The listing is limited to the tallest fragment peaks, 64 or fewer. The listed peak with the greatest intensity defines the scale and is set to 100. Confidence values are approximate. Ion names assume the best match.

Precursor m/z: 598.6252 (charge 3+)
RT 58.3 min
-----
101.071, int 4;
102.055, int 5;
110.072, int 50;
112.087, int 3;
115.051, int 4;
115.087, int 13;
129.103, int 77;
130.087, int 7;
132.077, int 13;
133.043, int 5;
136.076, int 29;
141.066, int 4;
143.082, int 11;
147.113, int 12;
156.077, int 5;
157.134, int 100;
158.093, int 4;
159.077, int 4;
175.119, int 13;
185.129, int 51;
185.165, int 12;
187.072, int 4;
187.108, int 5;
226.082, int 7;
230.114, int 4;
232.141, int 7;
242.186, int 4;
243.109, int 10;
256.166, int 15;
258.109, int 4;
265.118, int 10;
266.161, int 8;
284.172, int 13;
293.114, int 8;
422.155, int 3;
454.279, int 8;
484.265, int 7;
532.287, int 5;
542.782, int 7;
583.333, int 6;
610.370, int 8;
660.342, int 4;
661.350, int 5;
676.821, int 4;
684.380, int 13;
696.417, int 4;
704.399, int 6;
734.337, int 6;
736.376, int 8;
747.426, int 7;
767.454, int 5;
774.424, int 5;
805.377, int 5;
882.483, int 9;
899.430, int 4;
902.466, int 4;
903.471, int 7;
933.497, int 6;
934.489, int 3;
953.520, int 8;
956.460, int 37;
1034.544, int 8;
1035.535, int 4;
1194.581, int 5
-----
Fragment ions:
ion	m/z
imm E	102.055
imm H	110.072
int. AA-CO	115.087
y1-H2O	129.103
y1-NH3	130.087
imm C(cam)	133.043
int. GT-H2O	141.066
int. AA	143.082
y1	147.113
a2	157.134
int. GT	159.077
b2	185.129
int. AD	187.072
b3	256.166
int. AAD	258.109
y2-H2O	266.161
y2	284.172
y4	454.279
y6	610.370
y13 2+	676.821
y14 2+	734.337
y7	747.426
y16 2+	805.377
y9	933.497
y10	1034.544
y11	1194.581
Call: AIAADGTC(+57.02)TGEHGVGLHK
Match probability: 0.99
Competing matches: n/a
Elemental formula: C74H120N24O26S | Calculated mass: 1792.8526 Da | Precursor error: +0.6 ppm | Intensity explained: 60% | Cleavages seen: 12 of 17 | Protein match: D-lactate dehydrogenase (cytochrome) (L490_1729, A0ABR4RBY3) | Measured neutral mass: 1792.854 Da | Order taken from the database: A1-I2, G6-T7, G10-E11, G13-V14, G15-L16

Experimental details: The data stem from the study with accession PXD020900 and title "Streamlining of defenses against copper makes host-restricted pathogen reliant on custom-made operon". Sample organism: Bordetella bronchiseptica. The protein sample was treated with trypsin for digestion. MS/MS acquired on Q Exactive.